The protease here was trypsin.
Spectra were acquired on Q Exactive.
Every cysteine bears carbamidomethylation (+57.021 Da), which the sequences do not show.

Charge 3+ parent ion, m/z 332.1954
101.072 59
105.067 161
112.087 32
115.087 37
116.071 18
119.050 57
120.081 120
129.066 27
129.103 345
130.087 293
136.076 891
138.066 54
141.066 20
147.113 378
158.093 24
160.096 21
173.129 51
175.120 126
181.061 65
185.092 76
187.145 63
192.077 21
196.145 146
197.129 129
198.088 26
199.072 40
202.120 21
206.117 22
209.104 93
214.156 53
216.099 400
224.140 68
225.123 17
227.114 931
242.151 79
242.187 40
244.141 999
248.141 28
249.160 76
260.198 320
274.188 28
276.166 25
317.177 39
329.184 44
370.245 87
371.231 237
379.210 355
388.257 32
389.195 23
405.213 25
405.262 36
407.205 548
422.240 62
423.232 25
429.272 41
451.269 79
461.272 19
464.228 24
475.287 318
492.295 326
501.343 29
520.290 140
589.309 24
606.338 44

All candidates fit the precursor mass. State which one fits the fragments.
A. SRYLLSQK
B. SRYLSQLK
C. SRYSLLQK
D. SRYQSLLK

The answer is B. Match counts for b and y ions: 5 for A, 7 for B, 5 for C and 5 for D.

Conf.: confident, 99%
Assignments: 101.07 = imm(Q), 112.09 = imm(R-NH3), 129.10 = y1-H2O, 130.09 = y1-NH3, 136.08 = imm(Y), 147.11 = y1, 198.09 = internal SQ-H2O, 214.16 = internal QL-CO, 216.10 = internal SQ, 227.11 = b2-NH3, 242.15 = internal QL, 242.19 = y2-H2O, 244.14 = b2, 260.20 = y2, 329.18 = internal LSQ, 370.25 = y3-H2O, 371.23 = y3-NH3, 379.21 = a3, 388.26 = y3, 389.20 = b3-H2O, 407.21 = b3, 475.29 = y4, 492.30 = a4, 520.29 = b4, 589.31 = b5-H2O